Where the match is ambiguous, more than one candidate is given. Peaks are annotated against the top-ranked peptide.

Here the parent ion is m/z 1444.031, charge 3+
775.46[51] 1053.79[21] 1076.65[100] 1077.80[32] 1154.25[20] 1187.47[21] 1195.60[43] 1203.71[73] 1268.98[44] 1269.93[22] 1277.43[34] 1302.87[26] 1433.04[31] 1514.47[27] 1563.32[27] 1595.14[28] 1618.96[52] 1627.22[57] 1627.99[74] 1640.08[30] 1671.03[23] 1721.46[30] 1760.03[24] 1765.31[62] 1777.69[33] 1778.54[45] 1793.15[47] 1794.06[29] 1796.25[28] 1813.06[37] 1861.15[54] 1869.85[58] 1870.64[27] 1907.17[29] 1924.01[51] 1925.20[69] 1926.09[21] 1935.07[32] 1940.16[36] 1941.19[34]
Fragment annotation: 775.46 is y_7, 1076.65 is y_10 +STI, 1302.87 is y_12 +LI, 1203.71 is y_22²⁺, 1640.08 is y_30²⁺, 1765.31 is y_32²⁺ +HL, 1924.01 is b_18, 1514.47 is b_28²⁺, 1627.22 is b_30²⁺ +LI, 1671.03 is b_31²⁺ +S, 1721.46 is b_32²⁺ +T, 1777.69 is b_33²⁺ +I, 1869.85 is b_35²⁺ +AI, 1861.15 is b_35-H2O²⁺, 1077.80 is y_10 iso1, 1925.20 is b_18 iso1
Best candidate: TTDVTGIIHLPEGVEMVMPGDN[Deamidated]TEM[Oxidation]NVELISTIAIEEGTR isolated at M+1 (45%); else TTDVTGIIHLPEGVEMVMPGDNTEM[Oxidation]N[Deamidated]VELISTIAIEEGTR isolated at M+1 (40%)

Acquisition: Material from Bacillus subtilis subsp. subtilis str. 168 was analysed. Experimental condition: strain: 168 trp+; material: cells (intracellular proteins); extract: Arg-C digest; method: LTQ Orbitrap Elite, CID. Fragmentation by CID. Fragments were measured at unit resolution, so match them within 0.5 m/z.